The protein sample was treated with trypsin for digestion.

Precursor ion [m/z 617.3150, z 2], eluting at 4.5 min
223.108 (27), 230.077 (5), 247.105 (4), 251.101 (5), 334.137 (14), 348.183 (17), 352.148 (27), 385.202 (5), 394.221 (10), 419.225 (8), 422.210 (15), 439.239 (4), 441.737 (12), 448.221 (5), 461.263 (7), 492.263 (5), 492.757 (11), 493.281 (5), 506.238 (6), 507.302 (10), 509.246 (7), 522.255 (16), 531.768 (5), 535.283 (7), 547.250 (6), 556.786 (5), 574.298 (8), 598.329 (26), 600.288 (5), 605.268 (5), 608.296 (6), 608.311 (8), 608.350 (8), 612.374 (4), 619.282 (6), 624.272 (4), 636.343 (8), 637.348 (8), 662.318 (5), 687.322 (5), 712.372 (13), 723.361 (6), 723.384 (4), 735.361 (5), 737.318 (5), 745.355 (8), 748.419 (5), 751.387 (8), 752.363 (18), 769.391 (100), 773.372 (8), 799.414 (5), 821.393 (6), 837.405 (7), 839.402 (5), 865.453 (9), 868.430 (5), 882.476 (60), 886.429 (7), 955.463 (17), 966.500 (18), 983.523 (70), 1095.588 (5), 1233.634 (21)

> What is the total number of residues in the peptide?
It has 11 residues.

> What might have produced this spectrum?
{"SYTIGNHISNK": "high"}

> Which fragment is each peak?
769.391 → y7
983.523 → y9
882.476 → y8
223.108 → a2
352.148 → b3
598.329 → y5
966.500 → y9-17
752.363 → y7-17
955.463 → b9-18
348.183 → y3
522.255 → b5
422.210 → internal IGNH
334.137 → b3-18
712.372 → y6
441.737 → y8^2
865.453 → y8-17
751.387 → y7-18
608.311 → parent-18^2
886.429 → b8
461.263 → y4
385.202 → y7^2
868.430 → b8-18
251.101 → b2
492.263 → y9^2

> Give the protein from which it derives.
AP2 domain transcription factor, putative (PBANKA_0909600, A0A509APM3), residues 146 to 156.

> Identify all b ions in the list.
b2, b3, b5 and b8.

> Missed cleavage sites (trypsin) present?
Count: 0.

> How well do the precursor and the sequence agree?
Error +0.4 ppm vs. calculated m/z 617.3148.